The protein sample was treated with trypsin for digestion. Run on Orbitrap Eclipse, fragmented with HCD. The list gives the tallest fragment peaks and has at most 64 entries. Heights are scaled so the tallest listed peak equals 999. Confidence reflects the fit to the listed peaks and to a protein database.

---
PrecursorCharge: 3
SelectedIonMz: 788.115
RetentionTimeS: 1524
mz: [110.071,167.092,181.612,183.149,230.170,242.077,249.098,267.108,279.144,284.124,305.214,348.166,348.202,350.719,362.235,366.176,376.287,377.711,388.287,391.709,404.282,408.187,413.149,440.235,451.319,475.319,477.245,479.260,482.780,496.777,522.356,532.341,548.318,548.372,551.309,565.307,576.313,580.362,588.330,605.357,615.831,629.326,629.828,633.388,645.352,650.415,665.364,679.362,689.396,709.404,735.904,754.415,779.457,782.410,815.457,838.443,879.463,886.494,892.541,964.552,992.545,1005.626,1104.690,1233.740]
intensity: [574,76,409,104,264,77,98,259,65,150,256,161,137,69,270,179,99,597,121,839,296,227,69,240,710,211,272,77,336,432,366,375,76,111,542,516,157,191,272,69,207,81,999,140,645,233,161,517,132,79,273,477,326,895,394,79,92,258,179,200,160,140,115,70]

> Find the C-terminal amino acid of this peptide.
K (lysine).

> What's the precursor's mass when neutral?
2361.323 Da [(m/z − 1.00728) × 3].

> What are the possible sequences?
[TMTpro]-GPEGHPLHEVLLEQAK[TMTpro], probability 99%

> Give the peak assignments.
  451.319 y1
  522.356 y2
  650.415 y3
  779.457 y4
  892.541 y5
  1005.626 y6
  1104.690 y7
  1233.740 y8
  362.235 b1
  588.330 b3
  645.352 b4
  782.410 b5
  391.709 b5++
  879.463 b6
  440.235 b6++
  992.545 b7
  496.777 b7++
  565.307 b8++
  629.828 b9++
  679.362 b10++
  735.904 b11++
  633.388 y3-NH3
  754.415 a5
  964.552 a7
  249.098 int(HE-H2O)
  267.108 int(HE)
  284.124 int(PEG)
  348.166 int(HEV-H2O)
  348.202 int(HPL)
  366.176 int(HEV)
  477.245 int(PLHE)
  479.260 int(LHEV)
  576.313 int(PLHEV)
  689.396 int(PLHEVL)
  110.071 immonium H
  305.214 intact tag

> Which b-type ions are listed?
b1, b3, b4, b5, b6, b7, b8, b9, b10 and b11.

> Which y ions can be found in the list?
y1, y2, y3, y4, y5, y6, y7 and y8.

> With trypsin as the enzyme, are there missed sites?
Zero.